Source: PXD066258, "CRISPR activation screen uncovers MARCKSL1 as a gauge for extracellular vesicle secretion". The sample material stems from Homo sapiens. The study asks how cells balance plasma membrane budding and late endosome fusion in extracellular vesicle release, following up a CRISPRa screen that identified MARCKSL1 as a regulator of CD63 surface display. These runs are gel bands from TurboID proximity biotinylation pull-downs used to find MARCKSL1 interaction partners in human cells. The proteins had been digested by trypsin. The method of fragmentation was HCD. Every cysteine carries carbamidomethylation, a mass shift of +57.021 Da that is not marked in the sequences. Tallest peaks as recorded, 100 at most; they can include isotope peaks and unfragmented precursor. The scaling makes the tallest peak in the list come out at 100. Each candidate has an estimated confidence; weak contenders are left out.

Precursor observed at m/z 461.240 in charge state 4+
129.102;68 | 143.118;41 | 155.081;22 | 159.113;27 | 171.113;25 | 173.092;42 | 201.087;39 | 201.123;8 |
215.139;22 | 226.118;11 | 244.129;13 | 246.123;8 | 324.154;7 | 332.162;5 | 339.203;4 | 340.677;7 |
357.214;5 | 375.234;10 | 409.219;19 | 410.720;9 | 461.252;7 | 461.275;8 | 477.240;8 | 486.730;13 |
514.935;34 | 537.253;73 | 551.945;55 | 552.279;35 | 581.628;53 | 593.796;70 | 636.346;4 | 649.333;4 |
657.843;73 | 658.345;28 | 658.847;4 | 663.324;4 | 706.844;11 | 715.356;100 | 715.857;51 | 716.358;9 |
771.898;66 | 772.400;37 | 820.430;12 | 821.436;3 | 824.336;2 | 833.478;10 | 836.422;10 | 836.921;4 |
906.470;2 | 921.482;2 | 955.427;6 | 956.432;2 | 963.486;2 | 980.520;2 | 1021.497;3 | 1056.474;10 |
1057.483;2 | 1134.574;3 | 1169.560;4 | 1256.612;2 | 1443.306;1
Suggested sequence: VAELDKITYERDSFR
Assignment confidence: secure
Modified residues: none
Molecular formula: C81H128N22O27
Monoisotopic mass: 1840.9319 Da
Intensity explained: 73%
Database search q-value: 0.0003
Source protein: Structural maintenance of chromosomes protein 4 (SMC4, Q9NTJ3)
Residues: 1107-1121
Species: Homo sapiens
Order taken from the database: Y9-E10, R11-D12, S13-R15
Marked peaks: [(409.219, "y3"), (340.677, "y5++"), (486.730, "y7++"), (537.253, "y8++"), (593.796, "y9++"), (657.843, "y10++"), (715.356, "y11++"), (477.240, "y11+++"), (771.898, "y12++"), (514.935, "y12+++"), (836.422, "y13++"), (581.628, "y14+++"), (171.113, "b2"), (663.324, "y5-NH3"), (332.162, "y5-NH3++"), (955.427, "y7-NH3"), (1056.474, "y8-NH3"), (1169.560, "y9-NH3"), (649.333, "y10-NH3++"), (706.844, "y11-NH3++"), (143.118, "a2"), (173.092, "internal AE-CO"), (201.087, "internal AE"), (215.139, "internal IT"), (244.129, "internal DK"), (357.214, "internal LDK"), (658.345, "y10++ iso1"), (658.847, "y10++ iso2"), (715.857, "y11++ iso1"), (716.358, "y11++ iso2"), (772.400, "y12++ iso1"), (836.921, "y13++ iso1"), (956.432, "y7-NH3 iso1"), (1057.483, "y8-NH3 iso1")]